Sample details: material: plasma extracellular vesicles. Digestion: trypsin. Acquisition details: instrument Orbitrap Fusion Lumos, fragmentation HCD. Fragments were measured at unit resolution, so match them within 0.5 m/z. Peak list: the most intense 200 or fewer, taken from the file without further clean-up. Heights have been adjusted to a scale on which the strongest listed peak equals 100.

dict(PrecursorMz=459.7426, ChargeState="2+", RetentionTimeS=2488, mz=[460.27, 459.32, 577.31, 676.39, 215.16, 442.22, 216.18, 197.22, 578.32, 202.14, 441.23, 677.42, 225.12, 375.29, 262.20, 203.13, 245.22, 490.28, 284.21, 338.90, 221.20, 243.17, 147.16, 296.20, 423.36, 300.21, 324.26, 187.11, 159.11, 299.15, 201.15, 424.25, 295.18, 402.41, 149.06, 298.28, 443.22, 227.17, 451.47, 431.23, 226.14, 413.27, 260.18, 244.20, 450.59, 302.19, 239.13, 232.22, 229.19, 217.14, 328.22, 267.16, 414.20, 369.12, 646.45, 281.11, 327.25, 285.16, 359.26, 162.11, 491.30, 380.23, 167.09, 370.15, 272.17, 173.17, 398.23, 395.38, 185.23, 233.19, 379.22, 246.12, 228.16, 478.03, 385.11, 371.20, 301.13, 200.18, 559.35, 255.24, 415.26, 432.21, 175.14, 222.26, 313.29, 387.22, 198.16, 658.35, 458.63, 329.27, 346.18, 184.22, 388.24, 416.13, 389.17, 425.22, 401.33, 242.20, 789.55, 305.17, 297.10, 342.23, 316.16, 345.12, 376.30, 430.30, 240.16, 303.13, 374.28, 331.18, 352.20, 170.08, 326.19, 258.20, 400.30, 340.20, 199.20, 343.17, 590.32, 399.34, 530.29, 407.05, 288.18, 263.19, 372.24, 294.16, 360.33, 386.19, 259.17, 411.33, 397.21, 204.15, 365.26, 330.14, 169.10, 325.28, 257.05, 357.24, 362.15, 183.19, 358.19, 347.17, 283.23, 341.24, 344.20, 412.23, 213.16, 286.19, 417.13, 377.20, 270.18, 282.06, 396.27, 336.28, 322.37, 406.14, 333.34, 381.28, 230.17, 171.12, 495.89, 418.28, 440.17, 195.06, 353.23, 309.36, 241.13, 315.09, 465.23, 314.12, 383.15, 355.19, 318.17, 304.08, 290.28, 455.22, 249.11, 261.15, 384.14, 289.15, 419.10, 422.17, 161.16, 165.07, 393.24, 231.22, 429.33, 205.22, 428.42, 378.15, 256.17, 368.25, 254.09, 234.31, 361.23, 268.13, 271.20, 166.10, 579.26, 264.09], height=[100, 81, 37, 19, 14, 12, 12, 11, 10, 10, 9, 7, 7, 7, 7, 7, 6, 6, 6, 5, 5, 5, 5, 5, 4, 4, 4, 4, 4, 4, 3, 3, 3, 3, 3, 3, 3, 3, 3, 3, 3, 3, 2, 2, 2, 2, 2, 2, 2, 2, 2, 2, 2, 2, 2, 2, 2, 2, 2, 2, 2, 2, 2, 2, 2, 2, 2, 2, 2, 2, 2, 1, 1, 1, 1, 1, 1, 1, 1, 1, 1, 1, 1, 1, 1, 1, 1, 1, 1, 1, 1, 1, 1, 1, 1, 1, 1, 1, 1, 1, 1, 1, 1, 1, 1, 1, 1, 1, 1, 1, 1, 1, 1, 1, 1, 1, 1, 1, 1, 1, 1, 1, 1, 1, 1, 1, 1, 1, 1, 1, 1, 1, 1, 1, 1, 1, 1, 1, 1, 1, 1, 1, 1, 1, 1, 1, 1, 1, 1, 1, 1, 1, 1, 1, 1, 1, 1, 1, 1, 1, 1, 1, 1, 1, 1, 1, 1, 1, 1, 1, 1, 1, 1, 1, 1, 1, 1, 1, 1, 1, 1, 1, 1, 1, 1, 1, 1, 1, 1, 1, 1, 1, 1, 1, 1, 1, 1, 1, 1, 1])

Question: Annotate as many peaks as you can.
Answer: [(147.16, "y1 +K"), (262.20, "y2 +D"), (375.29, "y3 +L"), (490.28, "y4 +D"), (577.31, "y5 +S"), (676.39, "y6 +V"), (338.90, "y6^2"), (243.17, "b2 +EL"), (342.23, "b3 +V"), (225.12, "b2-H2O"), (324.26, "b3-H2O"), (215.16, "a2"), (376.30, "y3+i"), (491.30, "y4+i"), (578.32, "y5+i"), (677.42, "y6+i")]

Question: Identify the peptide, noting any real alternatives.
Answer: ELVSDLDK 99%

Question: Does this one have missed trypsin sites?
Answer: Zero.